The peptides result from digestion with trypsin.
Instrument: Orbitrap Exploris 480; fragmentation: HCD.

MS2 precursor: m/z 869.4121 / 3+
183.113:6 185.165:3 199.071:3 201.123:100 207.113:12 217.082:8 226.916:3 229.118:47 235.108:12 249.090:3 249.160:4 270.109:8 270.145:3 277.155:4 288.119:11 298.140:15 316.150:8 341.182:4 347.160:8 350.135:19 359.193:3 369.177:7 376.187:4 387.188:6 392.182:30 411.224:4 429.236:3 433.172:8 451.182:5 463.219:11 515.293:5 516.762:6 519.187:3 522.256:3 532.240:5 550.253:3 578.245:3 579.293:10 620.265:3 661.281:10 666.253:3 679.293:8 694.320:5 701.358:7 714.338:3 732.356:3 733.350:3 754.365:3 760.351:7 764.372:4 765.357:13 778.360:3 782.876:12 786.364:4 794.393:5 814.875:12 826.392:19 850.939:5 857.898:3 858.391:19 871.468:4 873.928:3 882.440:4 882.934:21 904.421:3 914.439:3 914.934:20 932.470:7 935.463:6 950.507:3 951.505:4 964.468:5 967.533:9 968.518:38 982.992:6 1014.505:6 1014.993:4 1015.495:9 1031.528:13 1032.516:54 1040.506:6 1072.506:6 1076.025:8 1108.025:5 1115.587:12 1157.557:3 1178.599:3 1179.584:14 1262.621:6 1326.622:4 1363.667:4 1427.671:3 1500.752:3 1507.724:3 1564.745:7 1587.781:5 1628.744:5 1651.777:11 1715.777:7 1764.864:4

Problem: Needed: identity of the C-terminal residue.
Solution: K, lysine.

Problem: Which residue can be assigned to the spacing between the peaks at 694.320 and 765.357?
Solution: It works out to 71.037, which fits alanine (A) (residue mass 71.037).

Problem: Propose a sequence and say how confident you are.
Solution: DLYAN[Deamidated]TVLSGGSTMYPGIADRM[Oxidation]Q[Deamidated]K
ID confidence: 99%

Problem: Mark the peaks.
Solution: y4 = 579.29, y5 = 694.32, y6 = 765.36, y8 = 935.46, y9 = 1032.52, y9^2 = 516.76, y11 = 1326.62, y12 = 1427.67, y12^2 = 714.34, y14^2 = 786.36, y15 = 1628.74, y15^2 = 814.88, y16 = 1715.78, y16^2 = 858.39, y17^2 = 914.93, y18^2 = 964.47, y19^2 = 1014.99, y20^2 = 1072.51, y21^2 = 1108.03, b2 = 229.12, b3 = 392.18, b4 = 463.22, b5 = 578.25, b6 = 679.29, b7 = 778.36, y3-CH4SO = 359.19, y4-CH4SO = 515.29, y6-CH4SO = 701.36, y8-CH4SO = 871.47, y9-CH4SO = 968.52, y9-H2O = 1014.51, y9-NH3 = 1015.50, y11-CH4SO = 1262.62, y12-CH4SO = 1363.67, y14-CH4SO = 1507.72, y14-CH4SO^2 = 754.37, y15-CH4SO = 1564.75, y15-CH4SO^2 = 782.88, y16-CH4SO = 1651.78, y16-CH4SO^2 = 826.39, y17-CH4SO = 1764.86, y17-CH4SO^2 = 882.93, y18-CH4SO^2 = 932.47, y19-CH4SO^2 = 982.99, y20-CH4SO^2 = 1040.51, y21-CH4SO^2 = 1076.03, b6-H2O = 661.28, b7-H2O = 760.35, a2 = 201.12, a5 = 550.25, N[Deamidated]T-H2O internal = 199.07, YA-CO internal = 207.11, N[Deamidated]T internal = 217.08, YA internal = 235.11, LY-CO internal = 249.16, AN[Deamidated]T-H2O internal = 270.11, LY internal = 277.16, AN[Deamidated]T internal = 288.12, N[Deamidated]TV-H2O internal = 298.14, N[Deamidated]TV internal = 316.15, YAN[Deamidated] internal = 350.14, AN[Deamidated]TV internal = 387.19, N[Deamidated]TVL internal = 429.24, YAN[Deamidated]T internal = 451.18